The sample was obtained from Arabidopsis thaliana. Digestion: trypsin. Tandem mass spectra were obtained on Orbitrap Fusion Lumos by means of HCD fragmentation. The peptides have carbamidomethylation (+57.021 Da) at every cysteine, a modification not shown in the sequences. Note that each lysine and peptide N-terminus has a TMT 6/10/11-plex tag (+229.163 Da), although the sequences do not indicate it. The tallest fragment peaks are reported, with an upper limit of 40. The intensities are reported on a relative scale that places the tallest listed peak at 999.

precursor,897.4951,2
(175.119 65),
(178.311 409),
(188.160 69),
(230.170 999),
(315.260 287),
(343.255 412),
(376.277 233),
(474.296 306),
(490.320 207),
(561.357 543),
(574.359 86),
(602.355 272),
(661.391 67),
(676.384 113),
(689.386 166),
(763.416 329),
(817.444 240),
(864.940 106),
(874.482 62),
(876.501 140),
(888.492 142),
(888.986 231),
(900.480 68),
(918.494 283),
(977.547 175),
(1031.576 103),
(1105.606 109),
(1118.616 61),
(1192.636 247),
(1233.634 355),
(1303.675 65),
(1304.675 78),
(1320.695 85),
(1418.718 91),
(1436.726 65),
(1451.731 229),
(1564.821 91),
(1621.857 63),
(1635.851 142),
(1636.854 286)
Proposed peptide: IMQSQTLSDANK, 99%
Modifications: only the fixed ones
Calculated monoisotopic mass: 1792.9759 Da
Intensity explained: 83%
Bond coverage: 11 of 11
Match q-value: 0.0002
Neutral mass: 1792.976 Da
Order not fixed by the main ion series: none
Fragment ions:
  376.28 y1+
  490.32 y2+
  561.36 y3+
  676.38 y4+
  763.42 y5+
  876.50 y6+
  977.55 y7+
  1105.61 y8+
  1192.64 y9+
  1320.70 y10+
  1451.73 y11+
  343.26 b1+
  474.30 b2+
  602.36 b3+
  689.39 b4+
  817.44 b5+
  918.49 b6+
  1031.58 b7+
  1118.62 b8+
  1233.63 b9+
  1304.68 b10+
  1418.72 b11+
  1303.68 y10-NH3+
  900.48 b6-H2O+
  315.26 a1+
  574.36 a3+
  661.39 a4+
  888.49 parent-H2O++
  888.99 parent-NH3++
  230.17 cleaved tag